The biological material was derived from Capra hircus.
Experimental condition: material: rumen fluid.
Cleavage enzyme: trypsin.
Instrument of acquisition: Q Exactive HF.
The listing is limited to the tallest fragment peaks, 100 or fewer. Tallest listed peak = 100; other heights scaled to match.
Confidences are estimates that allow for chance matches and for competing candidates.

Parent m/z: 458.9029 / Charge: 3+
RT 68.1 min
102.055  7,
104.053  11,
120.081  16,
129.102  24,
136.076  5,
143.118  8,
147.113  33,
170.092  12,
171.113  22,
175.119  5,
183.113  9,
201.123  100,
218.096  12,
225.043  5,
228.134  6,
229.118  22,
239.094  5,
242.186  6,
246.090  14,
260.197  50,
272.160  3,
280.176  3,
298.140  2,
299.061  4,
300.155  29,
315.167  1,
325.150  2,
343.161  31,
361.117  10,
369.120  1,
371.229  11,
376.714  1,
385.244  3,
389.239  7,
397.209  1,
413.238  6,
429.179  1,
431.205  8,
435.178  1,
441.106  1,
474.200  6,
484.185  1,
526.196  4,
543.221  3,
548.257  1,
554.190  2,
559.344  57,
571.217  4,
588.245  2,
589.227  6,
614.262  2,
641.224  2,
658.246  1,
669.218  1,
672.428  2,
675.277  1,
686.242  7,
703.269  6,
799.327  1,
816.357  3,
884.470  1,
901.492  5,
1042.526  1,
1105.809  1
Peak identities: y1 at 147.113 | y2 at 260.197 | y3 at 389.239 | y5 at 559.344 | y5(2+) at 280.176 | y6 at 672.428 | y8 at 901.492 | b2 at 229.118 | b3 at 343.161 | b4 at 474.200 | b5 at 589.227 | b6 at 703.269 | b7 at 816.357 | y1-H2O at 129.102 | y2-H2O at 242.186 | y3-H2O at 371.229 | y8-NH3 at 884.470 | b3-H2O at 325.150 | b5-H2O at 571.217 | b6-NH3 at 686.242 | b7-NH3 at 799.327 | a2 at 201.123 | a3 at 315.167 | a6 at 675.277 | int(VA-CO) at 143.118 | int(VA) at 171.113 | int(NM-CO) at 218.096 | int(LN) at 228.134 | int(NM) at 246.090 | int(VAE) at 300.155 | int(NMD) at 361.117 | int(IVAE) at 413.238 | E immonium at 102.055 | M immonium at 104.053
Ranking: {"DLNMDNIVAEIK": 0.99}
Molecular formula: C58H99N15O21S; Calculated mass: 1373.6861 Da; Explained intensity: 83%; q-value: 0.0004; Measured neutral mass: 1373.687 Da; Order taken from the database: D1-L2, V8-A9